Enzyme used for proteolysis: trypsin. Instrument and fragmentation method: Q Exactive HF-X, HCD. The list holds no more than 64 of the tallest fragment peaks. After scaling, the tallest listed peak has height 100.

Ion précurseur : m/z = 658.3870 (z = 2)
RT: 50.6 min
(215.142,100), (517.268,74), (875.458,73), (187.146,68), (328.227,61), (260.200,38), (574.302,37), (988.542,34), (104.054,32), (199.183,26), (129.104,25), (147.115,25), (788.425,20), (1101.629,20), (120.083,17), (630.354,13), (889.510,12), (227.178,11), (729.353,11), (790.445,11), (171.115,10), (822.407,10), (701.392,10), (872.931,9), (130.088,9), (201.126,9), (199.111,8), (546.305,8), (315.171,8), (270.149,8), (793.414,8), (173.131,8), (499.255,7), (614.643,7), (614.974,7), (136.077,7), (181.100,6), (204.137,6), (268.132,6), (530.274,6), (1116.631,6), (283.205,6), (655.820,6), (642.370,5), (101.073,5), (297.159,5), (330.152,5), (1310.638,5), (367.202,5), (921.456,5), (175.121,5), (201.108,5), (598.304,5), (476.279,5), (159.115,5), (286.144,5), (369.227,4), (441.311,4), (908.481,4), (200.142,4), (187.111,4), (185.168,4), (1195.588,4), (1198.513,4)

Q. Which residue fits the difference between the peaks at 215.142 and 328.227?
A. A difference of 113.085 is observed; it matches leucine or isoleucine (L/I), residue mass 113.084.

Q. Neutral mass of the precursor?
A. Subtract 1.00728 from the m/z and multiply the result by 2: 1314.759 Da.

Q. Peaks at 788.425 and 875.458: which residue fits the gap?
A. The gap amounts to 87.033; the matching residue is serine (S) at residue mass 87.032.

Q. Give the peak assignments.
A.
147.115	y1 +K
204.137	y2 +G
517.268	y5 +PSE
630.354	y6 +L
701.392	y7 +A
788.425	y8 +S
875.458	y9 +S
988.542	y10 +I
1101.629	y11 +L
215.142	b2 +TL
328.227	b3 +L
441.311	b4 +I
129.104	y1-18
130.088	y1-17
187.111	y2-17
315.171	y3-18
499.255	y5-18
187.146	a2
173.131	internal IS-28
199.183	internal LL-28
201.126	internal IS
227.178	internal LL

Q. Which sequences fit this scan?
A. TLLISSALPSEGK (99%)

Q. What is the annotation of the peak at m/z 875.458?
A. m/z 875.458 = y9; the last 9 residues (SSALPSEGK), charge 1+.